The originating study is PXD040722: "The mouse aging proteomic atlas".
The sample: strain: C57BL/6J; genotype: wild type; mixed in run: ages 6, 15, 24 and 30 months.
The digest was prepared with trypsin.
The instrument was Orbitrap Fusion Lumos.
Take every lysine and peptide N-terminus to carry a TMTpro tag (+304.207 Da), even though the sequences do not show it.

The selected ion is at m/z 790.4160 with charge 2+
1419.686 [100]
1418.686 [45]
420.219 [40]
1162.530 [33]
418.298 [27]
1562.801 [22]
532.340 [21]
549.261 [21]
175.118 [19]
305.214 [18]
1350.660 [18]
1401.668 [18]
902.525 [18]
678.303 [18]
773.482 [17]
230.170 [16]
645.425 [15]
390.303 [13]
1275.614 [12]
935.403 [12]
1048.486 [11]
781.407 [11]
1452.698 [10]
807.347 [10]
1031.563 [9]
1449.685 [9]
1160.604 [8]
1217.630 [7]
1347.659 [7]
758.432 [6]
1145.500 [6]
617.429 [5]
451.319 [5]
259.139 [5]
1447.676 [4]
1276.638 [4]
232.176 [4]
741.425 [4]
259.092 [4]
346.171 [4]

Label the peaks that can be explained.
y1 175.12; internal EE 259.09; y2-NH3 259.14; cleaved tag 305.21; y3-NH3 346.17; a1 390.30; b1 418.30; y4 420.22; b2 532.34; y5 549.26; a3 617.43; b3 645.43; y6 678.30; b4 773.48; prec-H2O++ 781.41; y7 807.35; b5 902.53; y8 935.40; b6 1031.56; y9 1048.49; y10-NH3 1145.50; b7 1160.60; y10 1162.53; b8 1217.63

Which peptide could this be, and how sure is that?
LNLQEEEGSTR, probability 99%

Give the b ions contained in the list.
b1, b2, b3, b4, b5, b6, b7 and b8.

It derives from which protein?
Ankyrin-3 (Ank3, G5E8K5), residues 1926 to 1936.

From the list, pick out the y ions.
y1, y4, y5, y6, y7, y8, y9 and y10.